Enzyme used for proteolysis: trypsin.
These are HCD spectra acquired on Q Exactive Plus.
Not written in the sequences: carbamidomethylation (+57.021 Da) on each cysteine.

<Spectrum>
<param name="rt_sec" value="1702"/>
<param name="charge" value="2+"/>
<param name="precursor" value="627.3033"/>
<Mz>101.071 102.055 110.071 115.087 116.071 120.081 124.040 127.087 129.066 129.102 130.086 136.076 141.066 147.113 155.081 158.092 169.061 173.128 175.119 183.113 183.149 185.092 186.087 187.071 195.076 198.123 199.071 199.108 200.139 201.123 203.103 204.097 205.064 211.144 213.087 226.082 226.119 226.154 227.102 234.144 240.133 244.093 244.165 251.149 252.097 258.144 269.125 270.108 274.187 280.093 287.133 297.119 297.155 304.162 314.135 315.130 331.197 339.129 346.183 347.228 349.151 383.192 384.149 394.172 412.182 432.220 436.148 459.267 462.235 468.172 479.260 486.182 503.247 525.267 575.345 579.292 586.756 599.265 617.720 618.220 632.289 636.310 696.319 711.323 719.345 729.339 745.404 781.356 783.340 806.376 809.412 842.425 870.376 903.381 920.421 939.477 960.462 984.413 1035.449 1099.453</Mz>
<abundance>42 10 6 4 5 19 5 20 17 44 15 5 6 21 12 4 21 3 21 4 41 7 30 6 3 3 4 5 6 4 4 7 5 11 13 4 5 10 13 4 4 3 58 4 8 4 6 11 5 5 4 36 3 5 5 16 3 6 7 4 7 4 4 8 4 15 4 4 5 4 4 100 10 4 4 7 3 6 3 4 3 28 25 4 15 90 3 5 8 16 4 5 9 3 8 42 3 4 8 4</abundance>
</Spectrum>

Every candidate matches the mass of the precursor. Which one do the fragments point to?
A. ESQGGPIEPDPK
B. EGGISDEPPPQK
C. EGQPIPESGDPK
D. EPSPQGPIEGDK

Candidate C: EGQPIPESGDPK. Matched b and y ion counts: 2 for A, 3 for B, 11 for C and 3 for D.

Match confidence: 0.99
What each peak is:
y1: 147.11
y2: 244.17
y5: 503.25
y6: 632.29
y7: 729.34
y8: 842.43
y9: 939.48
b2: 187.07
b3: 315.13
b4: 412.18
b5: 525.27
y1-H2O: 129.10
y1-NH3: 130.09
y2-H2O: 226.15
b2-H2O: 169.06
b3-H2O: 297.12
b4-H2O: 394.17
a1: 102.06
a3: 287.13
int(PES): 314.14
int(PESGD): 486.18
imm. Q: 101.07
Likely interfering peptide: GPDNSM(ox)GFGAER/2 at m/z 627.26, with b2 155.08, y1 175.12, b3 270.11, y2 304.16, b4 384.15, y4 432.22, y5 579.29, b6 618.22, y6 636.31, y7 783.34, y8 870.38, y9 984.41, y10 1099.45